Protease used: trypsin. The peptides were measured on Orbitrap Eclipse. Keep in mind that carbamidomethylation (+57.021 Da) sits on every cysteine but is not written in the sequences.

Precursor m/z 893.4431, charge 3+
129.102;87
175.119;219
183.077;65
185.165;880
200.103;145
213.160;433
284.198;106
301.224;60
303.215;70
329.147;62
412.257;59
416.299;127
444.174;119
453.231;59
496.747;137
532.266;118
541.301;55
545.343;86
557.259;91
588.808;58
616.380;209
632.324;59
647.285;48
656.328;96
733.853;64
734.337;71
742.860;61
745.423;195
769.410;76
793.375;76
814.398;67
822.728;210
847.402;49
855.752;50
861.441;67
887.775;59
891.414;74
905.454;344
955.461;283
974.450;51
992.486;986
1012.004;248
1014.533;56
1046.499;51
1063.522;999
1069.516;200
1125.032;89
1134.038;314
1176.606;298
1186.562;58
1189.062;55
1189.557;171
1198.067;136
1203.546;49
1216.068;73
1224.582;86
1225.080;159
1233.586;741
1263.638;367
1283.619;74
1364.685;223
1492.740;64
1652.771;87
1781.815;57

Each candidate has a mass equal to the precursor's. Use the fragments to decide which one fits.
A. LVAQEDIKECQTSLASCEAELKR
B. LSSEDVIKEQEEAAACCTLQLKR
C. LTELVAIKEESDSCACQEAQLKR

A, i.e. LVAQEDIKECQTSLASCEAELKR. b and y ions that find a matching peak: 33 for A, 3 for B and 3 for C.

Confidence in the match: 0.99
Marked peaks: y9 at 1063.522 | y8 at 992.486 | a2 at 185.165 | y21^2 at 1233.586 | b2 at 213.160 | y11 at 1263.638 | y7 at 905.454 | y19^2 at 1134.038 | y10 at 1176.606 | y16^2 at 955.461 | y17^2 at 1012.004 | y12 at 1364.685 | y1 at 175.119 | y21^3 at 822.728 | y5 at 616.380 | y18^2 at 1069.516 | y6 at 745.423 | y20-NH3^2 at 1189.557 | y21-NH3^2 at 1225.080 | internal-AQ at 200.103 | y8^2 at 496.747 | y20^2 at 1198.067 | y3 at 416.299 | internal-AQED at 444.174 | y9^2 at 532.266 | b3 at 284.198 | b6 at 656.328 | y19-H2O^2 at 1125.032 | y14 at 1652.771 | y21-H2O^2 at 1224.582 | y4 at 545.343 | b7 at 769.410 | y15^2 at 891.414 | y2 at 303.215 | y13 at 1492.740 | internal-AQE at 329.147 | b13-H2O^2 at 742.860 | prec-NH3^3 at 887.775 | y7^2 at 453.231 | y11^2 at 632.324 | b4 at 412.257 | y10^2 at 588.808 | y15 at 1781.815 | y20-H2O^2 at 1189.062 | b5 at 541.301 | y9-NH3 at 1046.499 | y22^3 at 855.752